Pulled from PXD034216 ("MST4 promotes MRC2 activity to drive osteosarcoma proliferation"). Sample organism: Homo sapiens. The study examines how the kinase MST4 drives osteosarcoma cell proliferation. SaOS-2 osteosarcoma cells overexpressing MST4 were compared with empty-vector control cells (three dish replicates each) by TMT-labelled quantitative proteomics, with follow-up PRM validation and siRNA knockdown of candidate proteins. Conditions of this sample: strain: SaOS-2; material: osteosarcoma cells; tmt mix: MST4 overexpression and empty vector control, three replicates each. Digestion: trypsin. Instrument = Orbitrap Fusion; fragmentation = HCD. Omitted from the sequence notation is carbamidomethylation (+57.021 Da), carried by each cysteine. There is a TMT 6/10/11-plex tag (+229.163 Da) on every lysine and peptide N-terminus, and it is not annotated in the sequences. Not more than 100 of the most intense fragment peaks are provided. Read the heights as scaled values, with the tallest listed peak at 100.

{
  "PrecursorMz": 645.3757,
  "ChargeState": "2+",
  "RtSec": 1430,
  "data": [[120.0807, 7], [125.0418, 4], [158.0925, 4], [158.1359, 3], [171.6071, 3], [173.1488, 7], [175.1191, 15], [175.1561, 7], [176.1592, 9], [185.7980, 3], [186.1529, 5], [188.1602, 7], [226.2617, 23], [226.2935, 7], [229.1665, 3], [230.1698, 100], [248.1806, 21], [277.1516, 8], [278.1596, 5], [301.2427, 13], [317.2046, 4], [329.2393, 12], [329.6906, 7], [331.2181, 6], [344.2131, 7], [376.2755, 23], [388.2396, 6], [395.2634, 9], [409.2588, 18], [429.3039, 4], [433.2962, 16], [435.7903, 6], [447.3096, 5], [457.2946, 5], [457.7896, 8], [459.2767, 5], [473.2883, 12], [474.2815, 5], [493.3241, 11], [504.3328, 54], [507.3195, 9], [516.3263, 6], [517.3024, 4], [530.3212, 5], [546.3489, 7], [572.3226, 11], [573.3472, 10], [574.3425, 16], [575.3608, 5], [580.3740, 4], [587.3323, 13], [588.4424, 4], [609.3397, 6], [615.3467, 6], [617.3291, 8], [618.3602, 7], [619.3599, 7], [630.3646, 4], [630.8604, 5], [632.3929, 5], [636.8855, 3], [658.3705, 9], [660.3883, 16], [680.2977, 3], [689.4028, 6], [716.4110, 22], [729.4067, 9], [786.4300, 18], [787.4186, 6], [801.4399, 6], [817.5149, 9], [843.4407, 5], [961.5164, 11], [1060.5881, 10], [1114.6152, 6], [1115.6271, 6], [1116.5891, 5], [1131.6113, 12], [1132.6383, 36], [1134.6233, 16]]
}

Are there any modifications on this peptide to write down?
Modified: yes (deamidation on N6).

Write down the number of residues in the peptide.
Residue count: 9.

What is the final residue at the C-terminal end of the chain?
Lysine, written K.

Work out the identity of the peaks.
intact tag at 230.1698; a1 at 301.2427; b1 at 329.2393; y1 at 376.2755; y2-H2O at 429.3039; y2 at 447.3096; b3 at 473.2883; y3 at 504.3328; b4 at 574.3425; y4 at 619.3599; y5 at 716.4110; b6 at 786.4300; b7 at 843.4407; y8 at 961.5164

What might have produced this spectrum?
VGSTPN(deam)GAK (prob. 99%)

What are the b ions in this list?
b1, b3, b4, b6 and b7.

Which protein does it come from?
Signal transducing adapter molecule 2 (STAM2, O75886), residues 36 to 44.